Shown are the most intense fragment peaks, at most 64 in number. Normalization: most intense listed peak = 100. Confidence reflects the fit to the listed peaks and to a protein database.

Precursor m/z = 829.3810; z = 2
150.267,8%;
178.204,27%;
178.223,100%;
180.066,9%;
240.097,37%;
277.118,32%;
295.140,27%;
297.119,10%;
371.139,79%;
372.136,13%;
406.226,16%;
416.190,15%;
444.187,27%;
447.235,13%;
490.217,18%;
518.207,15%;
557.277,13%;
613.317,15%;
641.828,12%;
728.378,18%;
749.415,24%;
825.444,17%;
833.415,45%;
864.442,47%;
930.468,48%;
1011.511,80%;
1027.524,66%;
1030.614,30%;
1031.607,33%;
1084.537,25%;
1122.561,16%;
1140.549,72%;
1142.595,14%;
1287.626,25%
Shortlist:
  (pyro)-QQMFEFDTK(gg)TSAK [probable, 95%]
Elemental formula: C72H108N18O25S | Calculated mass: 1656.7454 Da | Error: +1.3 ppm | Explained intensity: 38% | Cleavages seen: 7 of 12 | From protein: Ubiquitin carboxyl-terminal hydrolase isozyme L5 (UCHL5, Q9Y5K5) | Location: 146-158 | Order not fixed by the main ion series: Q1-Q2, T8-K9, T10-K13
Peaks accounted for: [(240.097, "b2"), (371.139, "b3"), (406.226, "y4"), (518.207, "b4"), (749.415, "y6"), (864.442, "y7"), (1011.511, "y8"), (1140.549, "y9"), (1287.626, "y10")]

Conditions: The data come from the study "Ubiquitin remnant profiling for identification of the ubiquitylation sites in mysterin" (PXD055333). The specimen is from Homo sapiens. Experimental condition: strain: HEK293T; material: cells; genotype: mysterin ATPase mutant (K2426A/K2775A) overexpression; extract: K-ε-GG ubiquitin remnant peptide enrichment. The peptides result from digestion with trypsin. The mass spectrometer used was Orbitrap Fusion Lumos, with HCD as the fragmentation method.